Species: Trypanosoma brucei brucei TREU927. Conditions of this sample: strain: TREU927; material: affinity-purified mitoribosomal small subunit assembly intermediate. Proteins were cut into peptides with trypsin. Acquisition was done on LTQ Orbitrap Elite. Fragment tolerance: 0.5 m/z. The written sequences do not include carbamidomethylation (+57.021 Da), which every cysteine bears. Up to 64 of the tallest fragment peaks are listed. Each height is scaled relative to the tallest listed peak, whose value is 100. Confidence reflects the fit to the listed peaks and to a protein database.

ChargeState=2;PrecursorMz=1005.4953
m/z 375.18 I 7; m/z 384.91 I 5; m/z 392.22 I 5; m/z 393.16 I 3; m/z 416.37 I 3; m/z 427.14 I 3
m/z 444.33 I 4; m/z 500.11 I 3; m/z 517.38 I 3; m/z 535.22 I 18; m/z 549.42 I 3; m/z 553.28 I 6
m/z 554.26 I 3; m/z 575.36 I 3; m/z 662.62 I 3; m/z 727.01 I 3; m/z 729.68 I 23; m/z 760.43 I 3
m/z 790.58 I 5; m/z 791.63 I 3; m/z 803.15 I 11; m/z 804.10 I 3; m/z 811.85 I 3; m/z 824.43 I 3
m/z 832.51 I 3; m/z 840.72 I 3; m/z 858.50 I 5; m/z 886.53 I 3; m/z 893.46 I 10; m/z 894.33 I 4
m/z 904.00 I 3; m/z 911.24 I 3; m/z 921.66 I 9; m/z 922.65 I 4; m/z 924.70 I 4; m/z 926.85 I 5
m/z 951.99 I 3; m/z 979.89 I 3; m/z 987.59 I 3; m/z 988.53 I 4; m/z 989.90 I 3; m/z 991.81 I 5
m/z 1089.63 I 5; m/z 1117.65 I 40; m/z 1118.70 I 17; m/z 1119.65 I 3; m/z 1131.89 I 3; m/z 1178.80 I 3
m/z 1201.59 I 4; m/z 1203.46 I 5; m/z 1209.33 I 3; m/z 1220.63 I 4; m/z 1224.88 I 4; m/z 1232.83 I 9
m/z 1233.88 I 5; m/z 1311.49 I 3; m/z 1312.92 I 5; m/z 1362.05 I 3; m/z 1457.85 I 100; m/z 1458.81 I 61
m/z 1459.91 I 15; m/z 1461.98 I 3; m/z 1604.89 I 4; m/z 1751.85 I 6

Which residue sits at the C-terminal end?
K, lysine.

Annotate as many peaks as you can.
535.22 b5-H2O, 549.42 y5, 553.28 b5, 662.62 y6, 729.68 y13²⁺, 760.43 b7-H2O, 790.58 y7, 791.63 y7 iso1, 803.15 y14²⁺, 893.46 b8, 894.33 b8 iso1, 921.66 y8, 922.65 y8 iso1, 1089.63 b10, 1117.65 y10, 1118.70 y10 iso1, 1220.63 b11, 1232.83 y11, 1233.88 y11 iso1, 1457.85 y13, 1458.81 y13 iso1, 1604.89 y14

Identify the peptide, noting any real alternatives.
TGCSFPQDPVMQLFAAIK - 99%

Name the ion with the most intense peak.
The peak at m/z 1457.85 is assigned to y13, which represents the last 13 residues (PQDPVMQLFAAIK), charge 1+.

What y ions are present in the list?
y5, y6, y7, y8, y10, y11, y13 and y14.

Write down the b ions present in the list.
b5, b8, b10 and b11.